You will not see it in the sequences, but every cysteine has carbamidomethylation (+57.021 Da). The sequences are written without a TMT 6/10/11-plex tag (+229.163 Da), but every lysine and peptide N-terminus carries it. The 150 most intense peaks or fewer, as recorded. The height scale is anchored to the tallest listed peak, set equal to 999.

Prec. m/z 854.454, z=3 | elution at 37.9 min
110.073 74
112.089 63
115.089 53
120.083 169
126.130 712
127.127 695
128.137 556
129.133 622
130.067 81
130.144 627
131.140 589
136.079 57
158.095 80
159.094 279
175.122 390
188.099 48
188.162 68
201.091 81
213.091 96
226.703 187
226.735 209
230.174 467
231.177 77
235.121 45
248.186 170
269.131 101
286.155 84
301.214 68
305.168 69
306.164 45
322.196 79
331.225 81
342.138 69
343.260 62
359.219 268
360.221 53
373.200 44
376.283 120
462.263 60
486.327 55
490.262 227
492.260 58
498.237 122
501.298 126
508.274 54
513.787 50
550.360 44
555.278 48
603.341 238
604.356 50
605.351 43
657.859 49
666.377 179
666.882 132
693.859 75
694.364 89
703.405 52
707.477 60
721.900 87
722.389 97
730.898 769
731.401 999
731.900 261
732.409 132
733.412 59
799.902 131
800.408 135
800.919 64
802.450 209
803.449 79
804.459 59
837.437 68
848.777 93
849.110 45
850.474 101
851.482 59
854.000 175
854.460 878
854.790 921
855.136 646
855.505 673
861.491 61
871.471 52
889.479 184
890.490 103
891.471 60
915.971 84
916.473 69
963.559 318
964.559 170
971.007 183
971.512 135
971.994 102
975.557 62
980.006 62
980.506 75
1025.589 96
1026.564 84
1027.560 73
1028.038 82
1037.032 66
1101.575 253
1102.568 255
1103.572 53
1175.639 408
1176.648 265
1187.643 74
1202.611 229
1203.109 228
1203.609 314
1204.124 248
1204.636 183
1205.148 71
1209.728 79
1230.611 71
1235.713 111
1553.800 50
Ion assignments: y1 +R (175.122) | y2 +F (322.196) | y3 +W (508.274) | y6 +TQI (850.474) | y7 +I (963.559) | y9 +PD (1175.639) | y10²⁺ +R (666.377) | y11²⁺ +E (730.898) | y15²⁺ (915.971) | y16²⁺ +Q (980.006) | b1 +E (359.219) | b2 +M (490.262) | b3 +L (603.341) | b4 +Q (731.401) | b5 +A (802.450) | b6 +S (889.479) | b8 +PD (1101.575) | b9 +E (1230.611) | b10²⁺ +R (693.859) | b12²⁺ +PD (799.902) | b15²⁺ +ITQ (971.007) | y1-NH3 (158.095) | y2-NH3 (305.168) | y10-NH3²⁺ (657.859) | y11-H2O²⁺ (721.900) | y11-NH3²⁺ (722.389) | y17-NH3²⁺ (1028.038) | b6-H2O (871.471) | a1 (331.225) | a2 (462.263) | a4 (703.405) | a6 (861.491) | a9 (1202.611) | precursor-NH3³⁺ (848.777) | precursor³⁺ (854.460) | int. PD (213.091) | int. ER (286.155) | int. PDE (342.138) | int. MLQ (373.200) | int. PDER (498.237) | int. PDITQ (555.278) | R-NH3 immonium (112.089) | F immonium (120.083) | W immonium (159.094) | whole tag (230.174) | reporter ion (126.130) | reporter ion (127.127) | reporter ion (128.137) | reporter ion (129.133) | reporter ion (130.144) | reporter ion (131.140) | whole tag iso1 (231.177) | b1 iso1 (360.221) | y10²⁺ iso1 (666.882) | b10²⁺ iso1 (694.364) | b4 iso1 (732.409) | b4 iso2 (733.412) | b12²⁺ iso1 (800.408) | b12²⁺ iso2 (800.919) | b5 iso1 (803.449) | b5 iso2 (804.459) | precursor-NH3³⁺ iso1 (849.110) | y6 iso1 (851.482) | precursor³⁺ iso1 (854.790) | precursor³⁺ iso2 (855.136) | b6 iso1 (890.490) | y15²⁺ iso1 (916.473) | y7 iso1 (964.559) | b15²⁺ iso1 (971.512) | y16²⁺ iso1 (980.506) | b8 iso1 (1102.568) | b8 iso2 (1103.572) | y9 iso1 (1176.648) | a9 iso1 (1203.609)
Best hit: EMLQASPDERPDITQIWFR
Match probability: 0.99
PTMs: only the fixed ones
Calculated mass: 2560.2947 Da
Share of listed intensity explained: 78%
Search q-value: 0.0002
Order taken from the database: P7-D8, P11-D12, T14-Q15

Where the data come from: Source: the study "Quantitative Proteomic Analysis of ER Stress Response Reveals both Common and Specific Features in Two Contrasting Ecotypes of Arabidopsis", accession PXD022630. Sample from Arabidopsis thaliana. Recorded for this sample: material: whole seedlings. Proteins were cut into peptides with trypsin. MS/MS on Q Exactive, fragmentation by HCD.